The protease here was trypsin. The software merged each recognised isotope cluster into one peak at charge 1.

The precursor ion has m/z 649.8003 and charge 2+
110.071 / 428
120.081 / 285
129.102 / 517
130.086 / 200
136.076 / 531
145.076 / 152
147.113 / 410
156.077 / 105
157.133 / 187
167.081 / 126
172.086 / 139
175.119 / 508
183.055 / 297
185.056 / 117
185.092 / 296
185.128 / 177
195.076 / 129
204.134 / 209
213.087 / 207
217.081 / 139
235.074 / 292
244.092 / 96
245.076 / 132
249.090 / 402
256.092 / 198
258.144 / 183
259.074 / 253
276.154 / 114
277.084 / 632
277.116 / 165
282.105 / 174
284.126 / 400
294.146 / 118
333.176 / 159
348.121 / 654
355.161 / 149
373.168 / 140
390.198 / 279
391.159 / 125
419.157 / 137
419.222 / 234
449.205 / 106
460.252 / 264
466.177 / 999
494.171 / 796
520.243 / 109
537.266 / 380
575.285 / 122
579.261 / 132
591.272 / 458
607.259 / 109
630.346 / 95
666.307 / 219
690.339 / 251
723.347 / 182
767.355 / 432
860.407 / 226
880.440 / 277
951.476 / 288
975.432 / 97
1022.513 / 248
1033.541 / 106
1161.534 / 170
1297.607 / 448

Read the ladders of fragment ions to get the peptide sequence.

Converting the precursor at m/z 649.8003 (2+) to neutral mass gives 1297.586 Da.

y ions, from the C-terminus, starting at water plus a proton (19.018):
y1 147.113: +128.095 = K
y2 276.154: +129.041 = E
y3 390.198: +114.044 = N
y4 537.266: +147.068 = F
y5 666.307: +129.041 = E
y6 767.355: +101.048 = T
y7 880.440: +113.085 = L/I
y8 951.476: +71.036 = A
y9 1022.513: +71.037 = A
Subtracting the last y ion from MH+: 276.08 = possibly E + M(+15.99) (order not shown)

b series | from N-terminus | start H+ (1.007):
b2 277.084: +276.077 = possibly E + M(+15.99) (order not shown)
b3 348.121: +71.037 = A
b4 419.157: +71.036 = A

These singly charged ions give only part of the sequence: {276.077}AALTEFNEK. Read L as L or I.

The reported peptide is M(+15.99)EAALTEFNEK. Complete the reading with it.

Gap 276.077 -> M(+15.99)E (276.078)
The peptide's calculated mass is 1297.586 Da.

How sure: 0.99
Identified fragments: 147.113 y1, 276.154 y2, 390.198 y3, 537.266 y4, 666.307 y5, 767.355 y6, 880.440 y7, 951.476 y8, 1022.513 y9, 277.084 b2, 348.121 b3, 419.157 b4, 129.102 y1-H2O, 130.086 y1-NH3, 258.144 y2-H2O, 373.168 y3-NH3, 520.243 y4-NH3, 213.087 b2-CH4SO, 259.074 b2-H2O, 284.126 b3-CH4SO, 355.161 b4-CH4SO, 249.090 a2, 391.159 internal-EFN, 120.081 imm F